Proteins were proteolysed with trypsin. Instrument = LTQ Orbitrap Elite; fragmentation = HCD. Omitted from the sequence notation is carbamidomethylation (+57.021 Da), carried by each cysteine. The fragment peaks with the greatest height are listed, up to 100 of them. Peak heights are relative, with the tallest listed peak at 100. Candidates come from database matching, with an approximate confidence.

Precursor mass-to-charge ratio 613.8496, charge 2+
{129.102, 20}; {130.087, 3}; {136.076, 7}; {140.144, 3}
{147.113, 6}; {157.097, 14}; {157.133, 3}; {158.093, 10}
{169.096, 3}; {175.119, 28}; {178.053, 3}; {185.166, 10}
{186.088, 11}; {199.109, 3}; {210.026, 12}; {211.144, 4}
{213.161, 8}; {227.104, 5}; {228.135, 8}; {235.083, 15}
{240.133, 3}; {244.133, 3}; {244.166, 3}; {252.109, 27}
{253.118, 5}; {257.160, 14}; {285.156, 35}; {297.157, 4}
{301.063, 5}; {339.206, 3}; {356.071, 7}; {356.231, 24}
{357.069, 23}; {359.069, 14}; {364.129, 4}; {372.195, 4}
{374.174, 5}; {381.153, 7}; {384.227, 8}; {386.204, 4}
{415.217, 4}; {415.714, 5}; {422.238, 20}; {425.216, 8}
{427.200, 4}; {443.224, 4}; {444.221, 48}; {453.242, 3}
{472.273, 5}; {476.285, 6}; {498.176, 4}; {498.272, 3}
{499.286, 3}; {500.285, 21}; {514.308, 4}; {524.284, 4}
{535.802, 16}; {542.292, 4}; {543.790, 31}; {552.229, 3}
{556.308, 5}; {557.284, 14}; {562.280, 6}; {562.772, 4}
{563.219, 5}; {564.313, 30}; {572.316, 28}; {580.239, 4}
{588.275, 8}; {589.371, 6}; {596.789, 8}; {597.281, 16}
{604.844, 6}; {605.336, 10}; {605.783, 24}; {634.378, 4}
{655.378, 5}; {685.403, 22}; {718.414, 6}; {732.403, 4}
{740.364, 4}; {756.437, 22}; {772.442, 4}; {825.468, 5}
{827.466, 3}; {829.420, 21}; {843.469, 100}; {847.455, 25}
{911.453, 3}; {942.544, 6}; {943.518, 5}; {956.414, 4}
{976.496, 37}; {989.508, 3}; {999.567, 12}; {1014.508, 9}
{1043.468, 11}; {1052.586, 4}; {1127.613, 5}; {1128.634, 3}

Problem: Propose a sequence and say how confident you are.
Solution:
  VGAGVSAIKPGDR (0.99)

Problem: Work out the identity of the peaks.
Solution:
175.119,y1
444.221,y4
572.316,y5
685.403,y6
756.437,y7
843.469,y8
422.238,y8^2
942.544,y9
999.567,y10
500.285,y10^2
535.802,y11^2
1127.613,y12
564.313,y12^2
157.097,b2
228.135,b3
285.156,b4
384.227,b5
542.292,b7
655.378,b8
158.093,y1-NH3
453.242,b6-H2O
524.284,b7-H2O
129.102,a2
257.160,a4
356.231,a5
604.844,parent-H2O^2
605.336,parent-NH3^2
186.088,GAG internal

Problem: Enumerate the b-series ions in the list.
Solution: b2, b3, b4, b5, b7 and b8.

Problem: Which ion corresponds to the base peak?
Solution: m/z 843.469 is labelled y8, which refers to the last 8 residues (SAIKPGDR), charge 1+.